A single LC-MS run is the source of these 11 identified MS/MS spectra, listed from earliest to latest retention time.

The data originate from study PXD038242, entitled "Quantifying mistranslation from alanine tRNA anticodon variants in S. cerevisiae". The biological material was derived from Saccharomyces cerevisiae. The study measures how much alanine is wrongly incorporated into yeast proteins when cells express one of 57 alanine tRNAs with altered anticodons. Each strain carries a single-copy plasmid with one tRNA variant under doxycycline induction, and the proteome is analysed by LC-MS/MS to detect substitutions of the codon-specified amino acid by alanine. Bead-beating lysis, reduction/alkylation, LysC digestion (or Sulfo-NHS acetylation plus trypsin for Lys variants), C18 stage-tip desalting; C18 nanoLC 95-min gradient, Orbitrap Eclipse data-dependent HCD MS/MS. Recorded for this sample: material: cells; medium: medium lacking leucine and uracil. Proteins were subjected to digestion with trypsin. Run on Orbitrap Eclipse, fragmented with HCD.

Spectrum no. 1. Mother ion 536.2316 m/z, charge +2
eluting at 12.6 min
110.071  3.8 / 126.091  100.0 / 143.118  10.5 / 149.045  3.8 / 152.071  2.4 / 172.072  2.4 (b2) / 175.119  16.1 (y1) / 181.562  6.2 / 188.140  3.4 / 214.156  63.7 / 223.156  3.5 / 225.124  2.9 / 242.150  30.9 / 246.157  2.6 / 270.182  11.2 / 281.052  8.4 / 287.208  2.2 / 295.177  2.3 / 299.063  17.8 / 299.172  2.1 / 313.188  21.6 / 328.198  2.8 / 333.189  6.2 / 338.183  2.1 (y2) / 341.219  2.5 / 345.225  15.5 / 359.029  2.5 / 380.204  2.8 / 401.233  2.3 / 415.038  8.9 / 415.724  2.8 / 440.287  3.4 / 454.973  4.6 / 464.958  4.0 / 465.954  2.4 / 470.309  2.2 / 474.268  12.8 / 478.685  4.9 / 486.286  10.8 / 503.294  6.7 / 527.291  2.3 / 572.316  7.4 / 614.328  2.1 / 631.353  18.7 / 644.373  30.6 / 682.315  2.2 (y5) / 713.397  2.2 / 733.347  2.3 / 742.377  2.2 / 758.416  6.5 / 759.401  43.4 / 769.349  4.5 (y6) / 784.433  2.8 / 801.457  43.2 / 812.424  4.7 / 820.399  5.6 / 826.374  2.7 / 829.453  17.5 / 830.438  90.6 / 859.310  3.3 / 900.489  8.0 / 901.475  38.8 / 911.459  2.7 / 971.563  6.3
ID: GNMSNTEYR [highly likely, 90%]

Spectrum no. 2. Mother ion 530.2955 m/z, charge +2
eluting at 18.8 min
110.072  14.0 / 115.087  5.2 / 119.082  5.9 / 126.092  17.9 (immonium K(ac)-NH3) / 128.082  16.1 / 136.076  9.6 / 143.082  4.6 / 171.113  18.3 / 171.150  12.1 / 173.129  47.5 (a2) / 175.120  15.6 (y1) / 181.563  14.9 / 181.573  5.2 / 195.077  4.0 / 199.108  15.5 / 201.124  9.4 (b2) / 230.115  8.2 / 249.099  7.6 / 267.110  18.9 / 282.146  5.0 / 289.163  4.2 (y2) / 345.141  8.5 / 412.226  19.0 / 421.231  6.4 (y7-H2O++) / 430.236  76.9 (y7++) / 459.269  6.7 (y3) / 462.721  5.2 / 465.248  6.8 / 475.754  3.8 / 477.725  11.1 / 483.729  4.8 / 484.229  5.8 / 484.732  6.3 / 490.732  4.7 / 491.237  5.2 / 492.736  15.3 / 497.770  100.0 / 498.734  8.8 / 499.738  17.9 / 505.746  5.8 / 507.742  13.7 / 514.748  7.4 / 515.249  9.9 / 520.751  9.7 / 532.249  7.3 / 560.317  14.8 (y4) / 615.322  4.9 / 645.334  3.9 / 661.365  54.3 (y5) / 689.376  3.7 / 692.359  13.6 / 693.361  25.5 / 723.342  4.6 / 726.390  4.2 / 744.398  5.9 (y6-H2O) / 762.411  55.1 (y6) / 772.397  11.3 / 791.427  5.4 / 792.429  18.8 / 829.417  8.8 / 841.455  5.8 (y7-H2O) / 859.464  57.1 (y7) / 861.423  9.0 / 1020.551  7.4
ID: SLPTTTK[Acetyl]NR [almost certain, 99%]

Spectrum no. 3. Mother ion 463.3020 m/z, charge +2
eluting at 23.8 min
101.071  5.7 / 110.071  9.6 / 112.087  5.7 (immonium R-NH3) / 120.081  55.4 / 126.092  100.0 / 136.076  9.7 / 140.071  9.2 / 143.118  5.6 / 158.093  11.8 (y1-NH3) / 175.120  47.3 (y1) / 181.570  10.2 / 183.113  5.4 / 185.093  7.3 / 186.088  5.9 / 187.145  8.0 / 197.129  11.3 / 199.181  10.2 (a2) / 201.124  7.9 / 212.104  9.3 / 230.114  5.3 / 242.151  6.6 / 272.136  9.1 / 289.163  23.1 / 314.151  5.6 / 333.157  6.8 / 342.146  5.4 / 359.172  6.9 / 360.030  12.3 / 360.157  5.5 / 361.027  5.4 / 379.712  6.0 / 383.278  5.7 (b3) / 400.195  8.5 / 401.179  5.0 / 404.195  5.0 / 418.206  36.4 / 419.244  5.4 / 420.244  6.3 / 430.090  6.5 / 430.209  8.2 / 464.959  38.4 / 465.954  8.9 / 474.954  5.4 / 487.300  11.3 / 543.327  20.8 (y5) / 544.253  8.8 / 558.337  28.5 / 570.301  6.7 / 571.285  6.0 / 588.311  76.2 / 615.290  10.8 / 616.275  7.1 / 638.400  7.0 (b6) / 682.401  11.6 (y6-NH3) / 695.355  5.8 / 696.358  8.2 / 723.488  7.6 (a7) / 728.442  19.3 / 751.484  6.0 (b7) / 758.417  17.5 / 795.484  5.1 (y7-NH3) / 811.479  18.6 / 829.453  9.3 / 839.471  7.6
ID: IIRPSALR [highly likely, 90%]

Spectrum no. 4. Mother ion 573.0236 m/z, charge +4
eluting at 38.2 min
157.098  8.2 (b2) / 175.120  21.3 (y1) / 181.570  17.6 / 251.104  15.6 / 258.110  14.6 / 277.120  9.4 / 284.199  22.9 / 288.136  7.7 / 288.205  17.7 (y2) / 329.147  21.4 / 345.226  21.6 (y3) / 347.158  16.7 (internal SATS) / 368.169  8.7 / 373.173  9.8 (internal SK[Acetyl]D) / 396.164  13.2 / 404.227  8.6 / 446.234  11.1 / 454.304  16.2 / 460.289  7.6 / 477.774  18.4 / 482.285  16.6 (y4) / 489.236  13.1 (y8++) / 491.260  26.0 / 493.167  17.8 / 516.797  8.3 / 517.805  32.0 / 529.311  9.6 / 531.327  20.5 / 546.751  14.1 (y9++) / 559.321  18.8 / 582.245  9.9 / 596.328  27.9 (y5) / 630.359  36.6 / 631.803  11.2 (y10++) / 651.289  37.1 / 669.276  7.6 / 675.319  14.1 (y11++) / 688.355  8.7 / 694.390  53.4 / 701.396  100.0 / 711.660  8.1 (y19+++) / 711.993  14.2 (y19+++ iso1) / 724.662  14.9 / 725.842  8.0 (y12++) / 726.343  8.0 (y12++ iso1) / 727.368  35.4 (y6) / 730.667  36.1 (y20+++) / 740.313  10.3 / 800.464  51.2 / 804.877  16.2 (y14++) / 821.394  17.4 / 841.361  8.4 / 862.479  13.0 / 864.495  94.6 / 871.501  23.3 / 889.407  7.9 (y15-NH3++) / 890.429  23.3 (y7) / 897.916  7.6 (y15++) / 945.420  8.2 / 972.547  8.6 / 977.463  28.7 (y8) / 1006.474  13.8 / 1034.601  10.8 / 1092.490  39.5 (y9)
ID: VGSGGHWSATSK[Acetyl]DSYMNHGLR [highly likely, 90%]

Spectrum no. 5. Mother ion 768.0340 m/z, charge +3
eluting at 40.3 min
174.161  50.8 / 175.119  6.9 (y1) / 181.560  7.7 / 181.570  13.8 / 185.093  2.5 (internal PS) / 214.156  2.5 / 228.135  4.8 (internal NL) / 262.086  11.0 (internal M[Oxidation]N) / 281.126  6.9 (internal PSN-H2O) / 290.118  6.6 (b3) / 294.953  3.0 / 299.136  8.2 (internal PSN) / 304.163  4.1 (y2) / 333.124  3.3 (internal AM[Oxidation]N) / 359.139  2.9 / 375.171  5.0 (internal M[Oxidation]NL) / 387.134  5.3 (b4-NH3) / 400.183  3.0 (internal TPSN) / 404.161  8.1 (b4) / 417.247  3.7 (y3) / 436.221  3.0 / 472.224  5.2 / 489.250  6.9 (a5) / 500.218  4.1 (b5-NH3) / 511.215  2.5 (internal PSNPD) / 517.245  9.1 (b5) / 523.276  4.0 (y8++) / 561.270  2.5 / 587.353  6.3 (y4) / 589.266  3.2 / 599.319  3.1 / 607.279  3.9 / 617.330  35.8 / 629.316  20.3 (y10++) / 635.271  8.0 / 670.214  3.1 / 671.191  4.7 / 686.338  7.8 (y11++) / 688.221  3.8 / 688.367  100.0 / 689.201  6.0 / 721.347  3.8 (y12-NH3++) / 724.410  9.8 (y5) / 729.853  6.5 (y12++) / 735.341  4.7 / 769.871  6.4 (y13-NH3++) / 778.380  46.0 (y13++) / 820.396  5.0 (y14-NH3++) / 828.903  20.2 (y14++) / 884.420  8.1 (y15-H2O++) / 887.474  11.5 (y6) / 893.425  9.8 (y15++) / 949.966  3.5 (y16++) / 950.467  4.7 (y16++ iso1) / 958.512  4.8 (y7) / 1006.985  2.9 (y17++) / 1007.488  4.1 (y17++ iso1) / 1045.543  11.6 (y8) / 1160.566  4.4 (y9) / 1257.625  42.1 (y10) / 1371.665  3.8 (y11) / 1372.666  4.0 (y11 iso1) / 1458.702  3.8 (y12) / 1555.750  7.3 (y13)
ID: AAM[Oxidation]NLETPSNPDSAYHK[Acetyl]IER [almost certain, 99%]

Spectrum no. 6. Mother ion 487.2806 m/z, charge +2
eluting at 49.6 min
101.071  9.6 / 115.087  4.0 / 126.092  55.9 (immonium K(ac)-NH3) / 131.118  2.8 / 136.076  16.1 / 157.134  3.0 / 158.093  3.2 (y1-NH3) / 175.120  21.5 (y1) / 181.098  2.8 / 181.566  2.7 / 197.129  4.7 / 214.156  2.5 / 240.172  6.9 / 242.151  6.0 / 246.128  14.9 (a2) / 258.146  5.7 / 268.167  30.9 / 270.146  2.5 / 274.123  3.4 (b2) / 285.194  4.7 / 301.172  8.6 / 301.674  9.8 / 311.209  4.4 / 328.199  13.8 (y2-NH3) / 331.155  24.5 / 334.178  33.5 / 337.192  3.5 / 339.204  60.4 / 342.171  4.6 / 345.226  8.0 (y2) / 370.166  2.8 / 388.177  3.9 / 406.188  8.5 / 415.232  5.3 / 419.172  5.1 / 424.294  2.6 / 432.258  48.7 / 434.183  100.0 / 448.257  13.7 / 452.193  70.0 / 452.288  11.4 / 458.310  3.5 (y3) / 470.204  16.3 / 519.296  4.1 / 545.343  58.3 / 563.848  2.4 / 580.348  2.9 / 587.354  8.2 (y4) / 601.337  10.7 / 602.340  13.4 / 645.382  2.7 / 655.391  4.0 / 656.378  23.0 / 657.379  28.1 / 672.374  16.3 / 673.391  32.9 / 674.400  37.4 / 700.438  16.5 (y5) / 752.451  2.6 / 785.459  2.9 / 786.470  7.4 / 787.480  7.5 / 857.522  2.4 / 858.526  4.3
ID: C[Carbamidomethyl]LLELK[Acetyl]R [highly likely, 90%]

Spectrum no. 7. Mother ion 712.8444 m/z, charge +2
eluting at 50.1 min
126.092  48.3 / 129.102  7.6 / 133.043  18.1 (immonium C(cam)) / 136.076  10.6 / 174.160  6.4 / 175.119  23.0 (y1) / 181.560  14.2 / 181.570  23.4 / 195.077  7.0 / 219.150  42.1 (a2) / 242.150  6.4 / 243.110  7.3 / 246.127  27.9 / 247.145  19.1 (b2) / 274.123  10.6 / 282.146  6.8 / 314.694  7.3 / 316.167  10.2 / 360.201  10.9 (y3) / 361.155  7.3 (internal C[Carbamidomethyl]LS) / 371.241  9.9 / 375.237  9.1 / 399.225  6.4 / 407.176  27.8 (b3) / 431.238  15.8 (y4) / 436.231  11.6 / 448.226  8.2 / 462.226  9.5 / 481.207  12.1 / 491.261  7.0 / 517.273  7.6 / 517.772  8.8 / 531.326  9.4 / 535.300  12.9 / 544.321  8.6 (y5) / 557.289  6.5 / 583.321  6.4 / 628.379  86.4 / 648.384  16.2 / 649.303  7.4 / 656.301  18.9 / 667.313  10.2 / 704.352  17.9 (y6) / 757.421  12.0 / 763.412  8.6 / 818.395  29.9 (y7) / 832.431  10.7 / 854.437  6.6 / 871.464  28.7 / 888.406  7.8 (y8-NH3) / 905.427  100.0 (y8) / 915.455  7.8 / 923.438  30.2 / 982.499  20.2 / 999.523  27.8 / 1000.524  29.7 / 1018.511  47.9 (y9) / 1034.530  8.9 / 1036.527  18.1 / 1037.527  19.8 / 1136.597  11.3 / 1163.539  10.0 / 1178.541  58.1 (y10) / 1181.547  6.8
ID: FVC[Carbamidomethyl]LSNC[Carbamidomethyl]LANAR [almost certain, 99%]

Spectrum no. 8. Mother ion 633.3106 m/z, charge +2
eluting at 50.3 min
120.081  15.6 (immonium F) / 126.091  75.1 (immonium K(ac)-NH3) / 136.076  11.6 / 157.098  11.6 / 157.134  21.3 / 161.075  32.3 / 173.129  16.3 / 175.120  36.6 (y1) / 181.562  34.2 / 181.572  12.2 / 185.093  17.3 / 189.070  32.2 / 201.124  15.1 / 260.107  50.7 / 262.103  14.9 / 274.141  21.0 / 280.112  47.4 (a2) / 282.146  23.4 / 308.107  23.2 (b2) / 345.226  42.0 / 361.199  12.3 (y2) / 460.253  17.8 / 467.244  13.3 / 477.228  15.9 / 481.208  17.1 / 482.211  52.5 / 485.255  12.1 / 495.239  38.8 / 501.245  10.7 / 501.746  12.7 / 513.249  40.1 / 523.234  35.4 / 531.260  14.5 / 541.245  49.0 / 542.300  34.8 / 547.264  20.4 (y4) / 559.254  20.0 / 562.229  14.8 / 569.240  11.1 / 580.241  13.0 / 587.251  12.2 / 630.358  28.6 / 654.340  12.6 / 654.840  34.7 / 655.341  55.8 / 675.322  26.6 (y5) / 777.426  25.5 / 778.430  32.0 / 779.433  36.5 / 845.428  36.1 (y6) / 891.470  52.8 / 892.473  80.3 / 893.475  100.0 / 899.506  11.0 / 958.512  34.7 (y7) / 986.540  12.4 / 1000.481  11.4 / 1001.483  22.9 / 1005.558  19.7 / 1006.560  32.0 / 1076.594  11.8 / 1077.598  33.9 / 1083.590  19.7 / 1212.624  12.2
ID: C[Carbamidomethyl]FLK[Acetyl]QGEWR [highly likely, 90%]

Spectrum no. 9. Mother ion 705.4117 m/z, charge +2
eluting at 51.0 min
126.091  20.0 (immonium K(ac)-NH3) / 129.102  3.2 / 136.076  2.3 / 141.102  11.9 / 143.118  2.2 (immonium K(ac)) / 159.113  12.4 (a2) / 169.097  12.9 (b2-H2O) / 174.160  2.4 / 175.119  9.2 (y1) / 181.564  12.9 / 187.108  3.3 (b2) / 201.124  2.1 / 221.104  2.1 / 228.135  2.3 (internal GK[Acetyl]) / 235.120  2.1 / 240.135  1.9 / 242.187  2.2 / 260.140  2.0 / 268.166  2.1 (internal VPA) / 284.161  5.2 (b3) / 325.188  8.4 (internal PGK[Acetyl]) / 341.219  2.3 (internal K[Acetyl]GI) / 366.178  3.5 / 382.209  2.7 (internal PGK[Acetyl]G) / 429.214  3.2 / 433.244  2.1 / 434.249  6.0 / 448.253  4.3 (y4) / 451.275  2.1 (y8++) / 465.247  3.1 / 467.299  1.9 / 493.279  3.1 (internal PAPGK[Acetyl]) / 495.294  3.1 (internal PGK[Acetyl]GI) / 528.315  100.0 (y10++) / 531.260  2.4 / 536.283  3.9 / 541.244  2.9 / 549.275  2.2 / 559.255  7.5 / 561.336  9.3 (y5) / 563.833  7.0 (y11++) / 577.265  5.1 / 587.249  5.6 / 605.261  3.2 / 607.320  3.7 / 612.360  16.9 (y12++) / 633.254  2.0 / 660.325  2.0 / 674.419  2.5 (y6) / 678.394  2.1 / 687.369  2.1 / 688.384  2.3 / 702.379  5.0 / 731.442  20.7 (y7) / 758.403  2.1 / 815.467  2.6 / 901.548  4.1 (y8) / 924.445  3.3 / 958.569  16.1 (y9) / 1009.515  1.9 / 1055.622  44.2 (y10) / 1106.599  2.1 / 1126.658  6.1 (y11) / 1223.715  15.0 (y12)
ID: SVPAPGK[Acetyl]GILTTAR [almost certain, 99%]

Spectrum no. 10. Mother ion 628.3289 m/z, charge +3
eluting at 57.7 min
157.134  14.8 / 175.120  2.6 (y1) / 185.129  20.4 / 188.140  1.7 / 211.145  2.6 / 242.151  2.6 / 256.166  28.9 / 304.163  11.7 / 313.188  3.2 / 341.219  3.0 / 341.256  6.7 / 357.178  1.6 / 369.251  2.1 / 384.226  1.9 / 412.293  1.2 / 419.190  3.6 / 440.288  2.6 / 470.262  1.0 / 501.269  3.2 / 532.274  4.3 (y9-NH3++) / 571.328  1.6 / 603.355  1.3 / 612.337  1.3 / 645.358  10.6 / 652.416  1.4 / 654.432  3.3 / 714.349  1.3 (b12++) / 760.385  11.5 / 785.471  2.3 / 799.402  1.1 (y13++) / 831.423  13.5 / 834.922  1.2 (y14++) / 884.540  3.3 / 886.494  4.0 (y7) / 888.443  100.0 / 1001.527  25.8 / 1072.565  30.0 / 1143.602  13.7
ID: LTAK[Acetyl]EAM[Oxidation]GHPWFAPIR [highly likely, 90%]

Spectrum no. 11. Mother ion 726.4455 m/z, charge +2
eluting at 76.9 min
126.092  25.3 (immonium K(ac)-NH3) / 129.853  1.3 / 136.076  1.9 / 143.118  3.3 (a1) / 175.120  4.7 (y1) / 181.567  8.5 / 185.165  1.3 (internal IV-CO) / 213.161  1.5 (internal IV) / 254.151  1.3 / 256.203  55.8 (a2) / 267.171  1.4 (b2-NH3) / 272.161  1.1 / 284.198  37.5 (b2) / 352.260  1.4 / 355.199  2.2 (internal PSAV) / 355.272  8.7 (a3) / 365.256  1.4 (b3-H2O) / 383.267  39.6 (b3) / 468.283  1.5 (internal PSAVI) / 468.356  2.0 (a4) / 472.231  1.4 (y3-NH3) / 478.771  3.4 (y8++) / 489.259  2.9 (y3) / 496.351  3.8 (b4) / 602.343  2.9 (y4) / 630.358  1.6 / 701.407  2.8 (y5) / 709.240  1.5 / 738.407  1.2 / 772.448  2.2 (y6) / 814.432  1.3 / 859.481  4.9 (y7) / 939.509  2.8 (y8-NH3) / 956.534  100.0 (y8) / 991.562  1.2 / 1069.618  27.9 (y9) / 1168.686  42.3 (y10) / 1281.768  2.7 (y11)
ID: K[Acetyl]IVLPSAVIWQR [almost certain, 99%]